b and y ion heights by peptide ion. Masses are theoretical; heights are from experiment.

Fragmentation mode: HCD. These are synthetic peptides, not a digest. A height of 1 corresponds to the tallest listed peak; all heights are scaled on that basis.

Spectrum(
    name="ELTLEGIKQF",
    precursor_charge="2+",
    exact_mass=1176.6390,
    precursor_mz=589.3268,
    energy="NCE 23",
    MZ=[166.086, 243.134, 294.145, 344.182, 417.740, 422.240, 457.266, 468.263, 506.787, 524.805, 535.324, 586.308, 592.345, 643.330, 721.388, 756.414, 834.472, 884.509, 935.520, 1012.567],
    i=[0.540, 0.420, 0.310, 0.340, 0.060, 0.760, 0.090, 0.140, 0.130, 0.030, 0.100, 0.180, 1.000, 0.100, 0.880, 0.240, 0.440, 0.180, 0.810, 0.300],
    ion=["y1", "b2", "y2", "b3", "y7(2+)", "y3", "b4", "y8(2+)", "b9(2+)", "y9(2+)", "y4", "b5", "y5", "b6", "y6", "b7", "y7", "b8", "y8", "b9"]
)

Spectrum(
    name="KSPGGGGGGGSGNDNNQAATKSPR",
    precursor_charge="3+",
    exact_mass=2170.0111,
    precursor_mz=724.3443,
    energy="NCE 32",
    MZ=[157.097, 175.119, 216.134, 272.172, 294.677, 330.195, 359.204, 365.714, 429.743, 484.251, 486.765, 487.299, 543.234, 543.786, 588.346, 601.300, 655.316, 657.277, 659.383, 712.337, 721.306, 730.421, 758.859, 787.369, 799.369, 815.880, 844.391, 856.391, 858.479, 872.901, 901.412, 929.923, 970.434, 972.522, 978.449, 1021.965, 1085.461, 1199.504],
    i=[0.049, 0.122, 0.244, 0.390, 0.098, 0.049, 0.780, 0.195, 0.098, 0.049, 0.171, 0.195, 0.049, 0.219, 0.561, 0.122, 0.073, 0.073, 0.829, 0.098, 0.098, 1.000, 0.049, 0.024, 0.098, 0.098, 0.073, 0.098, 0.342, 0.073, 0.073, 0.293, 0.244, 0.171, 0.512, 0.122, 0.146, 0.049],
    ion=["b3(2+)", "y1", "b2", "y2", "y5(2+)", "y6(2+)", "y3", "y7(2+)", "y8(2+)", "b6", "y9(2+)", "y4", "b14(2+)", "y10(2+)", "y5", "y11(2+)", "b9", "b16(2+)", "y6", "b10", "b17(2+)", "y7", "y15(2+)", "y16(2+)", "b11", "y17(2+)", "y18(2+)", "b12", "y8", "y19(2+)", "y20(2+)", "y21(2+)", "b13", "y9", "y22(2+)", "y23(2+)", "b14", "b15"]
)

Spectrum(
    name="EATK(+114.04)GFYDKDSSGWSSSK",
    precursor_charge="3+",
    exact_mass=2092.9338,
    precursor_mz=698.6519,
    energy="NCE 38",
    MZ=[147.113, 201.087, 234.145, 321.177, 408.209, 534.751, 592.265, 594.288, 651.310, 673.797, 738.342, 775.842, 825.374, 940.401, 1068.496, 1183.523, 1346.586, 1550.676],
    i=[0.690, 0.340, 0.550, 0.580, 0.710, 0.190, 0.180, 0.270, 0.510, 0.110, 0.560, 0.180, 0.720, 1.000, 0.250, 0.320, 0.140, 0.130],
    ion=["y1", "b2", "y2", "y3", "y4", "y10(2+)", "y11(2+)", "y5", "y6", "y12(2+)", "y7", "y14(2+)", "y8", "y9", "y10", "y11", "y12", "y14"]
)

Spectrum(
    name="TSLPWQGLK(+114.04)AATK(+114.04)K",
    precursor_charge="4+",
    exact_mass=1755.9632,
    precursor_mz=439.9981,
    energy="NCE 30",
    MZ=[147.113, 189.087, 302.171, 316.690, 389.251, 399.224, 437.759, 485.940, 490.298, 494.301, 522.812, 561.336, 585.303, 586.841, 632.373, 679.881, 728.407, 874.510, 987.595, 1044.616, 1172.675],
    i=[0.220, 0.450, 0.110, 0.020, 0.260, 0.190, 0.550, 0.100, 0.470, 0.320, 0.330, 0.630, 0.060, 0.050, 1.000, 0.070, 0.290, 0.130, 0.030, 0.060, 0.030],
    ion=["y1", "b2", "b3", "y5(2+)", "y2", "b4", "y6(2+)", "y11(3+)", "y3", "y7(2+)", "y8(2+)", "y4", "b5", "y9(2+)", "y5", "y10(2+)", "y11(2+)", "y6", "y7", "y8", "y9"]
)